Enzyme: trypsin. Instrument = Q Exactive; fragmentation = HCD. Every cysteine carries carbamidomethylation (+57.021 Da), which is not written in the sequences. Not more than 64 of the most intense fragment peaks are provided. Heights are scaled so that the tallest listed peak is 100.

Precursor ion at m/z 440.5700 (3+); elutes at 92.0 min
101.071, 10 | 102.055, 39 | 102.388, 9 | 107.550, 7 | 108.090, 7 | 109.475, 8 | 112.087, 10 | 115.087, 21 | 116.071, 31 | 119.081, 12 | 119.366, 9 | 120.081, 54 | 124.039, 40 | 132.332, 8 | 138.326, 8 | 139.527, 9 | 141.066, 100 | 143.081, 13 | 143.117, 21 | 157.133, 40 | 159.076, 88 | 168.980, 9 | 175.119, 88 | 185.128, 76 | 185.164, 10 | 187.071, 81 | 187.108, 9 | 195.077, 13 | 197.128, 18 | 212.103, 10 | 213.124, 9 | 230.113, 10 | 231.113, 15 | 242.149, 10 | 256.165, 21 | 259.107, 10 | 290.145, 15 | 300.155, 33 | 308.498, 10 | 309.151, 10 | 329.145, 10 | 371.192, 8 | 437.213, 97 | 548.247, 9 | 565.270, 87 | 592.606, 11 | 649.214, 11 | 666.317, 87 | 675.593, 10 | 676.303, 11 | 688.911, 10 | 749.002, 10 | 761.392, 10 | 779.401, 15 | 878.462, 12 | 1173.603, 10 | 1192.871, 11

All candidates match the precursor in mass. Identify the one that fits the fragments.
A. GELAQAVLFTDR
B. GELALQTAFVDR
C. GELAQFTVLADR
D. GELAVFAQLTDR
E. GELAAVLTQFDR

GELAAVLTQFDR, candidate E. How many b and y ions does each candidate match? 5 for A, 5 for B, 5 for C, 5 for D and 10 for E.

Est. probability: 0.99
Peaks accounted for:
437.21	y3
175.12	y1
159.08	a2
666.32	y5
565.27	y4
187.07	b2
185.13	int. LA
120.08	F immonium
157.13	int. LA-CO
102.06	E immonium
300.16	b3
256.17	int. LAA
115.09	int. AA-CO
779.40	y6
290.15	y2
143.08	int. AA
878.46	y7
101.07	Q immonium
112.09	R-NH3 immonium
242.15	int. AAV
230.11	int. TQ
761.39	y6-H2O
212.10	int. TQ-H2O
548.25	y4-NH3
371.19	b4